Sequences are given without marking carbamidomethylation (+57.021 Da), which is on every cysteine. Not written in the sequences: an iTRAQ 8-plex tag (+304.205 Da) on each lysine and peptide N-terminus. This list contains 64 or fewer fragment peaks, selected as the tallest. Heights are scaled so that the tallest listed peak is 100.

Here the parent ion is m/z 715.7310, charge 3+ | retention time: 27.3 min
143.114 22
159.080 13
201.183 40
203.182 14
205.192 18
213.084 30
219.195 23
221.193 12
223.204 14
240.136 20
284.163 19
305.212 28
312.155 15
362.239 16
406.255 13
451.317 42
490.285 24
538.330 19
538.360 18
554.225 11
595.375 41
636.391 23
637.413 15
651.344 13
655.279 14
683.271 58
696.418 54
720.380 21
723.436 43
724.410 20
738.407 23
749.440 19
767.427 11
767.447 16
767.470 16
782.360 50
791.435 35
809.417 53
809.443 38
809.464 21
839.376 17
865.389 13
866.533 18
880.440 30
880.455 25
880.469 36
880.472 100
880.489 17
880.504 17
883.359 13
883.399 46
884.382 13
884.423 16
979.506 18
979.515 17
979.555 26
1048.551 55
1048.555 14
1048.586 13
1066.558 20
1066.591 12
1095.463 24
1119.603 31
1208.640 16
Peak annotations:
| m/z | ion |
|---|---|
| 451.32 | y1 +K |
| 538.36 | y2 +S |
| 595.38 | y3 +G |
| 696.42 | y4 +T |
| 767.45 | y5 +A |
| 866.53 | y6 +V |
| 406.26 | b1 +T |
| 738.41 | b5 |
| 809.44 | b6 +A |
| 880.47 | b7 +A |
| 979.56 | b8 +V |
| 1066.56 | b9 +S |
| 1208.64 | b11 +AA |
| 749.44 | y5-H2O |
| 767.43 | y15-H2O++ |
| 720.38 | b5-H2O |
| 791.44 | b6-H2O |
| 1048.56 | b9-H2O |
| 1119.60 | b10-H2O |
| 305.21 | tag ion |
Top candidate: TSTGSAAVSAAAVATGSK (prob. 99%)
Modifications: only the fixed ones
Monoisotopic mass: 2144.1898 Da
Error: -8.7 ppm
Share of listed intensity explained: 33%
Cleavages seen: 13 of 17
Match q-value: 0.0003

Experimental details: The sample analysed here came from Felis catus. Digestion: trypsin. Acquired on TripleTOF 5600.